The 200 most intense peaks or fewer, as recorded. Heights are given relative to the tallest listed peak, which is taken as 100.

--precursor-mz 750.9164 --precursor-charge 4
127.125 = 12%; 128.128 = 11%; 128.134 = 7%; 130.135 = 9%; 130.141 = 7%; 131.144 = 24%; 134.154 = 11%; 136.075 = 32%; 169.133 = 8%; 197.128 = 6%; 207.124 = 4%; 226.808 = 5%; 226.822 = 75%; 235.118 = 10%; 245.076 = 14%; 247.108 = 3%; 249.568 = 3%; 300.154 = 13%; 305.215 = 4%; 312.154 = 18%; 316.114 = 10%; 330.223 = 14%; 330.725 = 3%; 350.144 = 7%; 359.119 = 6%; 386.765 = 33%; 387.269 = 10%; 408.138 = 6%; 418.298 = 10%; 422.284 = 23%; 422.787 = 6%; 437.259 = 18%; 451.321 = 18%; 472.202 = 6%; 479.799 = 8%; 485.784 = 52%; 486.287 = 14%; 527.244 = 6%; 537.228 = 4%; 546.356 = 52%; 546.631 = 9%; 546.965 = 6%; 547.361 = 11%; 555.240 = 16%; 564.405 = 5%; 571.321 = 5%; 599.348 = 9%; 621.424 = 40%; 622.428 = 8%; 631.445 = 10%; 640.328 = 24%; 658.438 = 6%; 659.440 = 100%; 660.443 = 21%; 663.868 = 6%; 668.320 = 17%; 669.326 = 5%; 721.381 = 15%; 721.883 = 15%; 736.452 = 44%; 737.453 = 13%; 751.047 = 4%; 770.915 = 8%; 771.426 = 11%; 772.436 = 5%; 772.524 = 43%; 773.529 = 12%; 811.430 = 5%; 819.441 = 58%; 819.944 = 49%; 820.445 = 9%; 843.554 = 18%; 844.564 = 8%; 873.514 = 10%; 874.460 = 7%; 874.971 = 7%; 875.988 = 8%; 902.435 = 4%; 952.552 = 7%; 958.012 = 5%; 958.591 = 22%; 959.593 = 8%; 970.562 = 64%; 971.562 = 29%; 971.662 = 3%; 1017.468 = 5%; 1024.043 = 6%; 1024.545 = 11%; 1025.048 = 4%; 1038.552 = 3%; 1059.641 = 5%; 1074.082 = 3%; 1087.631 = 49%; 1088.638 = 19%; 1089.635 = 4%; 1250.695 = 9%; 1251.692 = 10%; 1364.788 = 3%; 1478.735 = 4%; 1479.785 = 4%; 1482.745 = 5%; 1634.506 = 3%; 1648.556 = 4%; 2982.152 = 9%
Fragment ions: 451.321 is y1 +K[+304.2071]; 564.405 is y2 +L; 621.424 is y3 +G; 736.452 is y4 +D; 873.514 is y5 +H; 437.259 is y5²⁺; 970.562 is y6 +P; 485.784 is y6²⁺; 599.348 is y9²⁺ +GGI; 663.868 is y10²⁺ +E; 721.381 is y11²⁺ +D; 770.915 is y12²⁺ +V; 819.441 is y13²⁺ +P; 546.631 is y13³⁺; 875.988 is y14²⁺ +L; 418.298 is b1 +[+304.2071]-L; 546.356 is b2 +Q; 659.440 is b3 +I; 772.524 is b4 +L; 843.554 is b5 +A; 958.591 is b6 +D; 1087.631 is b7 +E; 1250.695 is b8 +Y; 952.552 is y6-H2O; 631.445 is a3; 1059.641 is a7; 169.133 is int(PV-CO); 197.128 is int(PV); 207.124 is int(PH-CO); 235.118 is int(PH); 245.076 is int(DE); 300.154 is int(LAD); 312.154 is int(PVD); 316.114 is int(ADE); 350.144 is int(PHD); 359.119 is int(DEGG); 408.138 is int(DEY); 555.240 is int(PVDEGG); 136.075 is Y immonium; 305.215 is intact tag; 127.125 is tag reporter; 128.128 is tag reporter; 128.134 is tag reporter; 130.135 is tag reporter; 130.141 is tag reporter; 131.144 is tag reporter; 134.154 is tag reporter; 486.287 is y6²⁺+i; 546.965 is y13³⁺+i; 547.361 is b2+i; 622.428 is y3+i; 660.443 is b3+i; 721.883 is y11²⁺+i; 737.453 is y4+i; 773.529 is b4+i; 819.944 is y13²⁺+i; 820.445 is y13²⁺+2i; 844.564 is b5+i; 959.593 is b6+i; 971.562 is y6+i; 1088.638 is b7+i; 1089.635 is b7+2i; 1251.692 is b8+i
Match: [+304.2071]-LQILADEYLPVDEGGIPHDGLK[+304.2071]
Confidence: confident
Modifications: a TMTpro tag on the N-terminus and a TMTpro tag on K22 | Calculated mass: 2999.6465 Da | Mass error: -3.3 ppm | Backbone bonds with an ion: 19 of 21

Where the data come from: Proteolytic enzyme: trypsin. Analysis was carried out on Orbitrap Fusion Lumos.